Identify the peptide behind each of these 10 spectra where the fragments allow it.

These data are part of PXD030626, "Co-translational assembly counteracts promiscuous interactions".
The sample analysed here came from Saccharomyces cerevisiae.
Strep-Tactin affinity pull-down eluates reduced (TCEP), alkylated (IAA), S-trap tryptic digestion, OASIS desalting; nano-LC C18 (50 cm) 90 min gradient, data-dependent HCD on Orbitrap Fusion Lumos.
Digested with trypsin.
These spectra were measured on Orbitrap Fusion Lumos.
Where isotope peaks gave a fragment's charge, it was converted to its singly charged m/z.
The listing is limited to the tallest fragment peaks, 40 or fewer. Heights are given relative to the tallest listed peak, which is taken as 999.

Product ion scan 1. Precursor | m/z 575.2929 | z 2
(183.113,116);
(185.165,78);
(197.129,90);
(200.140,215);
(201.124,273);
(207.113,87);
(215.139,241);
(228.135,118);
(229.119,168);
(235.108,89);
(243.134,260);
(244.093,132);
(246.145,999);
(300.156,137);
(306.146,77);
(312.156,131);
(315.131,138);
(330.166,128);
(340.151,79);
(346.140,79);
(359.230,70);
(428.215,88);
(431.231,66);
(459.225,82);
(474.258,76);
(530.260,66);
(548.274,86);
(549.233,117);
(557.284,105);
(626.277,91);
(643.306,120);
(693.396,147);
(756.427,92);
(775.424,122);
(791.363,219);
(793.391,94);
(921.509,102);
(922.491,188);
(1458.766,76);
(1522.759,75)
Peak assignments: none made
Candidates: none found

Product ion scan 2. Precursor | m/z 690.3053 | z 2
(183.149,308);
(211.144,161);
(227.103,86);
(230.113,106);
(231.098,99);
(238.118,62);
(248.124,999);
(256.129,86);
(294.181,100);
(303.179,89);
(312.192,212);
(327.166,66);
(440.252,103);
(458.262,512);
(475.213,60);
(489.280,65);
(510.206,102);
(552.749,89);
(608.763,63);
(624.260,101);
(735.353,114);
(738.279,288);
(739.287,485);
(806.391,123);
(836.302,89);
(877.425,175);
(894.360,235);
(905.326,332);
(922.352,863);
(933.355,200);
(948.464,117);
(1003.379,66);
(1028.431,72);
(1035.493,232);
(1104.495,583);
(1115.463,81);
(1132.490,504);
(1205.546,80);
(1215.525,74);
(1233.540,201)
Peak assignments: none made
Candidates: not identified

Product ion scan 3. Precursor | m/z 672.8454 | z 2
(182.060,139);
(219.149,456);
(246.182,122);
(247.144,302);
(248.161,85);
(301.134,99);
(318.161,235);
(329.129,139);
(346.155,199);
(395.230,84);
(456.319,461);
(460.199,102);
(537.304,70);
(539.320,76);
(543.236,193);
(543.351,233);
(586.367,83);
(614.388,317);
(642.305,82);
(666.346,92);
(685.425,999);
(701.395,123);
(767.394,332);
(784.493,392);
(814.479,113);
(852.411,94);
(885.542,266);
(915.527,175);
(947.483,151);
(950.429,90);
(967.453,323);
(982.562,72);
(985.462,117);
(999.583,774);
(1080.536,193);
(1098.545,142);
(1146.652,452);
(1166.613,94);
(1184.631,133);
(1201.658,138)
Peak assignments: none made
Candidates: no peptide assigned

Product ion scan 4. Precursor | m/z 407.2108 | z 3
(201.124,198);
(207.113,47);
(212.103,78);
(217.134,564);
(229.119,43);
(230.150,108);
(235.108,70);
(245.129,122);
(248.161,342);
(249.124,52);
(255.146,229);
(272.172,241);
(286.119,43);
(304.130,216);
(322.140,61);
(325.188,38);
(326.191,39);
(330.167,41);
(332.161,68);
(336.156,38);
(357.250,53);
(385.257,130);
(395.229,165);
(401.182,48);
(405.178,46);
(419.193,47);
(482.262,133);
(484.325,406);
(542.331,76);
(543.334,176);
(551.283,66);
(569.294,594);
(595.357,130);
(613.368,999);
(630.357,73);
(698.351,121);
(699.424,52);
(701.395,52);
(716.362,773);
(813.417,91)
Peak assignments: none made
Candidates: unidentified

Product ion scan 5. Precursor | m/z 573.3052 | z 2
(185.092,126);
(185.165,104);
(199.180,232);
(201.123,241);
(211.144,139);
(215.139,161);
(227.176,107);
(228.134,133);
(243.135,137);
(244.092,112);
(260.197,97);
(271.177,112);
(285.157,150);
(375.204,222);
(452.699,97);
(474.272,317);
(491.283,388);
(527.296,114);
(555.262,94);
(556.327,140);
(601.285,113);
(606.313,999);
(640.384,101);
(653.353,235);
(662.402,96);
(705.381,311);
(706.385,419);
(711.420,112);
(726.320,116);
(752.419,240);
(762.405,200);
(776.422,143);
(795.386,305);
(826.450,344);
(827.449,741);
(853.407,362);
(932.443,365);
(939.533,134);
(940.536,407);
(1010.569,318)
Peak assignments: none made
Candidates: unassigned

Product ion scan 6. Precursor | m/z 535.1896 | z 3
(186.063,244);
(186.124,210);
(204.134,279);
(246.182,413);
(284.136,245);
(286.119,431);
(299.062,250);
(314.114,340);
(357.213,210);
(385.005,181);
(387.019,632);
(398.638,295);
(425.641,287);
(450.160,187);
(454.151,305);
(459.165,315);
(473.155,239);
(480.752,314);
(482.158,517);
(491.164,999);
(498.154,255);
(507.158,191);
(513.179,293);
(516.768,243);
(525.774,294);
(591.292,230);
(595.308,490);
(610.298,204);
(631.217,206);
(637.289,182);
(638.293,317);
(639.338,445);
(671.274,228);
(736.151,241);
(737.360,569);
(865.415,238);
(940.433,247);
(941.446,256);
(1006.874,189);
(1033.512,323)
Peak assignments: none made
Candidates: none found

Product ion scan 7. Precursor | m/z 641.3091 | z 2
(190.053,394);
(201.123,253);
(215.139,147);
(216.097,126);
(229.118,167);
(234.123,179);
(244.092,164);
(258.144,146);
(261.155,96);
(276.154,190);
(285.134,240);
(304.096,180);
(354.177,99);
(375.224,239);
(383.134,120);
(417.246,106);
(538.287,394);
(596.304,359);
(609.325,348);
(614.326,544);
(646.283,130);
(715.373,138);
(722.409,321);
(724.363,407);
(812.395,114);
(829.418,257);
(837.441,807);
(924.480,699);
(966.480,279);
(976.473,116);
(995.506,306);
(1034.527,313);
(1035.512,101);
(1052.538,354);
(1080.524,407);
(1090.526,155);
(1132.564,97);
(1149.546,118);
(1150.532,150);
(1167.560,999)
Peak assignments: none made
Candidates: none found

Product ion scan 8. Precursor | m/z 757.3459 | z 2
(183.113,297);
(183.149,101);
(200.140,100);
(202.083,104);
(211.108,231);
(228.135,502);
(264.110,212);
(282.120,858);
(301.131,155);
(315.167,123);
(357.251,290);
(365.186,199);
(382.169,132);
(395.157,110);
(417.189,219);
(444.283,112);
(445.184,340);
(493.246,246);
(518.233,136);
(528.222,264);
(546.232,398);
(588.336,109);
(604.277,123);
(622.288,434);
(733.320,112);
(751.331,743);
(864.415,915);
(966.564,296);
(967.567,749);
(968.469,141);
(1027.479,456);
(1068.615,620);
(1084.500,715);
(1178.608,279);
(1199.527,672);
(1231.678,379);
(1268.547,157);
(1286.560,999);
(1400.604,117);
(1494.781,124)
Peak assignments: none made
Candidates: unidentified

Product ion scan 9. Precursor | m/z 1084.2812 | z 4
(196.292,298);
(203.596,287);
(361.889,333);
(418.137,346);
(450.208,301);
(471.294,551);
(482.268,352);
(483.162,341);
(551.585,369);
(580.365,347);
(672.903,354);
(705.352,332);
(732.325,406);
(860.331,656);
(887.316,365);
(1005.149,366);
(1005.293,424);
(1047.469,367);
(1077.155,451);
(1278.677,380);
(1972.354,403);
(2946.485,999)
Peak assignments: 471.294 y4+; 1278.677 y11+; 2946.485 y26+; 860.331 b8+
Candidates:
- ISDNAEDDISTVQPDADSVFILSYSIIM[+15.9949]LNTDLHNPQVK: 60%

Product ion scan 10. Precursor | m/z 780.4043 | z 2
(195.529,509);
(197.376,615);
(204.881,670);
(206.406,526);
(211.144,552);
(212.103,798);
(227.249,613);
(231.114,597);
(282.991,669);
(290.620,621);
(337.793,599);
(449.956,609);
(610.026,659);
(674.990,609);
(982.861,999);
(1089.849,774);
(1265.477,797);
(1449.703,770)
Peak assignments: none made
Candidates: unassigned